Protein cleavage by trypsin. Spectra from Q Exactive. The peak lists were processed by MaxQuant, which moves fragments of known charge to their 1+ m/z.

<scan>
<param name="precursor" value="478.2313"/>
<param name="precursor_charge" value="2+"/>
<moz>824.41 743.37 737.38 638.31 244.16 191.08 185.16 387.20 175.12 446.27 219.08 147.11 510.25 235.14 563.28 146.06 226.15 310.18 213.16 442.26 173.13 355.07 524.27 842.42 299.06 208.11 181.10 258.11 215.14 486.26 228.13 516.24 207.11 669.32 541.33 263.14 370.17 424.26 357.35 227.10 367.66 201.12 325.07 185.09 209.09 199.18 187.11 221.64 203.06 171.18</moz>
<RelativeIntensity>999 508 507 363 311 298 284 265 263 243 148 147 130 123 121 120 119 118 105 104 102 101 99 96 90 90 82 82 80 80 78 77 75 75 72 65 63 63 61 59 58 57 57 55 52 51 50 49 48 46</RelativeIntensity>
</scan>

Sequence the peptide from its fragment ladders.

Precursor neutral mass is 954.448 Da (m/z 478.2313, charge state 2+).

Starting from water plus a proton (19.018), the y series reads from the C-terminus:
y1 147.11: +128.09 = K
y2 310.18: +163.07 = Y
y4 510.25: +200.07 = a gap that fits A + E, or C + P (order open)
y5 638.31: +128.06 = Q
y6 737.38: +99.07 = V
y7 824.41: +87.03 = S
From the final y ion to the whole peptide (MH+): 131.05 = M

These steps get as far as MSVQ[200.07 Da]YK, leaving the gaps open.

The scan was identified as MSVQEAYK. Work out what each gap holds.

- EA: calculated 200.080, observed 200.07
Peptide mass: 954.448 Da (calculated).

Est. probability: 0.99
Annotated peaks: {"147.11": "y1", "310.18": "y2", "510.25": "y4", "638.31": "y5", "737.38": "y6", "824.41": "y7", "219.08": "b2", "191.08": "a2"}